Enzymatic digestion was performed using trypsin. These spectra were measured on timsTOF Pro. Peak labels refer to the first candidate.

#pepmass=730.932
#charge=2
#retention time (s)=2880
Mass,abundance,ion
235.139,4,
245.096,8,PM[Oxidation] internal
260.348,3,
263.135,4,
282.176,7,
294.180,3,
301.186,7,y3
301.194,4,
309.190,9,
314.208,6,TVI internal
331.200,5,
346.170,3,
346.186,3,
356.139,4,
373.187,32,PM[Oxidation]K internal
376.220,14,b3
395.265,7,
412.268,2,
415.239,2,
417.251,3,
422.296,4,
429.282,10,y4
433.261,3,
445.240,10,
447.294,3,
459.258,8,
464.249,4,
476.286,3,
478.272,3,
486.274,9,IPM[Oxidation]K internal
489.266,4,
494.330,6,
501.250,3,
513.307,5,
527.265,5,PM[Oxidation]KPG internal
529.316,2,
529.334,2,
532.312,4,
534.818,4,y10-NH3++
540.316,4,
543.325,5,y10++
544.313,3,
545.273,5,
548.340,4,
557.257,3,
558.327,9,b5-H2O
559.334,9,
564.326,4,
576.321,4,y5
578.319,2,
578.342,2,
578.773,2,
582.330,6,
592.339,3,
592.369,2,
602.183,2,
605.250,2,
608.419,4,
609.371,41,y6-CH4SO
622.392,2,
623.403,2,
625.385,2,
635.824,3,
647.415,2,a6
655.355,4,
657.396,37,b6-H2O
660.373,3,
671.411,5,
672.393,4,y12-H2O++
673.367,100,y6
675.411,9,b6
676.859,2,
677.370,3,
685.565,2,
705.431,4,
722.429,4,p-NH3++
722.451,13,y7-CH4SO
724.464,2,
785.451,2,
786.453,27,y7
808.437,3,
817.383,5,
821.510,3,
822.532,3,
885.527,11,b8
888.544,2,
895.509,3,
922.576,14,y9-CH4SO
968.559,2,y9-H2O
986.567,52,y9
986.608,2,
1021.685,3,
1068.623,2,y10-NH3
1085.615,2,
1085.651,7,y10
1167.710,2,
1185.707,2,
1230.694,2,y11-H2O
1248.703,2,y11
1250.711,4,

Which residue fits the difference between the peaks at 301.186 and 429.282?
A difference of 128.096 is observed; it matches lysine (K), residue mass 128.095.

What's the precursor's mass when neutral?
1459.849 Da, where the mass equals 2 times (m/z − 1.00728).

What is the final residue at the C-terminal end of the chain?
K, lysine.

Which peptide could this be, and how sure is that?
VLYVTVIPM[Oxidation]KPGK
Match confidence: very high
Other contenders: none

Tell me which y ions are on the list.
y3, y4, y5, y6, y7, y9, y10 and y11.

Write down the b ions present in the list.
b3, b6 and b8.

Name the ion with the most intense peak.
The peak at m/z 673.367 is y6: the last 6 residues (PMKPGK), charge 1+.